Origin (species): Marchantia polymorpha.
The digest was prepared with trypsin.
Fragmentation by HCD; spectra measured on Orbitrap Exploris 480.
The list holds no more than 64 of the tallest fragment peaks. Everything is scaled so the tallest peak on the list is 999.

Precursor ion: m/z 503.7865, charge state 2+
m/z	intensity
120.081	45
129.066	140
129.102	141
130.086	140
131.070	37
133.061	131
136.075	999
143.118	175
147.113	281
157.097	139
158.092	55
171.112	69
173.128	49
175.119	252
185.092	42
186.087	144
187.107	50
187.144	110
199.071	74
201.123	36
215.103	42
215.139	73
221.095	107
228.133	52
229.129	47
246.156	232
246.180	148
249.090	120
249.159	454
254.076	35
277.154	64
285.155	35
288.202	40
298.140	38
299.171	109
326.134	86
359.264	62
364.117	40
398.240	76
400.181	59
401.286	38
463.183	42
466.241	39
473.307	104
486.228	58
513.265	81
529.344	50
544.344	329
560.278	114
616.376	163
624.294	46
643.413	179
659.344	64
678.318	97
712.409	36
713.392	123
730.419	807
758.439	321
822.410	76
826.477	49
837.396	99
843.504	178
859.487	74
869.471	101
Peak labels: 136.075 (immonium Y); 158.092 (y1-NH3); 175.119 (y1); 249.159 (a2); 277.154 (b2); 288.202 (y2); 401.286 (y3); 529.344 (y4); 616.376 (y5); 712.409 (y6-H2O); 713.392 (y6-NH3); 730.419 (y6); 826.477 (y7-NH3); 843.504 (y7)
Rank 1: YLNSQLLR (very strong, 99%)
Chemical formula: C45H75N13O13
Error: -2.3 ppm
Share of listed intensity explained: 40%
Cleavages seen: 7 of 7
Observed mass: 1005.558 Da
Termini: one end was not made by the enzyme
Order taken from the database: none